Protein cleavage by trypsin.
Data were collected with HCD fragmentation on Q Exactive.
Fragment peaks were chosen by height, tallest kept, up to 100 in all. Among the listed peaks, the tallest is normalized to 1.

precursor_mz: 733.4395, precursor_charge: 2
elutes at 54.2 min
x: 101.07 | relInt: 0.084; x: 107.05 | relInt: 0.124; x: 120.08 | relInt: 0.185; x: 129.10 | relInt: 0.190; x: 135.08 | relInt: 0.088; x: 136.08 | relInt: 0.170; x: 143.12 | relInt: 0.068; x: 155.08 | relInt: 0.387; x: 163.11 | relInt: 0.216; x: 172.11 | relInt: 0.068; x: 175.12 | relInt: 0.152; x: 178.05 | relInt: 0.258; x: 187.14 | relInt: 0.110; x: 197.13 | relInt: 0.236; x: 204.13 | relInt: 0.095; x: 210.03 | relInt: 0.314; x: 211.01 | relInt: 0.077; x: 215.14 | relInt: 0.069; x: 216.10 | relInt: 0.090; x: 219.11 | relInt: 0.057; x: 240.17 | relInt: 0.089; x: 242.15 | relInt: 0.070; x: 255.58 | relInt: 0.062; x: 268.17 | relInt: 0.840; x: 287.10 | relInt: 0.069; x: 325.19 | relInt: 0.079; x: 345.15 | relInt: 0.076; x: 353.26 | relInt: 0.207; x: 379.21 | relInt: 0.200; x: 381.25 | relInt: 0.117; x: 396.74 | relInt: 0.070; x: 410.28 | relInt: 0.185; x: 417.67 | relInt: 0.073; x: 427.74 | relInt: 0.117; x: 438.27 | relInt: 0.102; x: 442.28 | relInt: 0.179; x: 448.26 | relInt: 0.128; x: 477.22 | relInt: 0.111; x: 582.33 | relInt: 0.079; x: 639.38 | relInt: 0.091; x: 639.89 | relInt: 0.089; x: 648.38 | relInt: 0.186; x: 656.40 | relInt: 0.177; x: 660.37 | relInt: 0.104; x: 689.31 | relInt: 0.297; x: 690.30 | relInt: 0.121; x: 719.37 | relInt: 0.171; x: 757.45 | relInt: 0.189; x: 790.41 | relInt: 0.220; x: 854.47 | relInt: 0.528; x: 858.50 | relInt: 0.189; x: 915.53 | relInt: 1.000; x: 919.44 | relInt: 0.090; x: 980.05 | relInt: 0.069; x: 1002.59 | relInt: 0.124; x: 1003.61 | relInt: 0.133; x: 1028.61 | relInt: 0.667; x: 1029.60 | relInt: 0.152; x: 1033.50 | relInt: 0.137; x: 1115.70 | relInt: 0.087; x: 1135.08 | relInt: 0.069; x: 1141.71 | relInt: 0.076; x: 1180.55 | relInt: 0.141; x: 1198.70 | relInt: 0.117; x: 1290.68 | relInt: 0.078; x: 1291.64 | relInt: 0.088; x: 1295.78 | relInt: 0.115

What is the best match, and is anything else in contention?
GIPGLIGTTTLPAVR (confident, 99%)

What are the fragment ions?
a2 = 143.12, y1 = 175.12, a3 = 240.17, b3 = 268.17, b4 = 325.19, internal IPGL = 381.25, a5 = 410.28, b5 = 438.27, y4 = 442.28, y6-NH3 = 639.38, y13 2+ = 648.38, y6 = 656.40, y7 = 757.45, y8 = 858.50, y9 = 915.53, y10 = 1028.61, y11 = 1141.71, y12 = 1198.70, y13 = 1295.78
Likely co-fragmented peptide: ITAFNEAAEAMLGK (2+), giving y2 = 204.13, b2 = 215.14, y4 = 448.26, y7 = 719.37, y8 = 790.41, y10 = 1033.50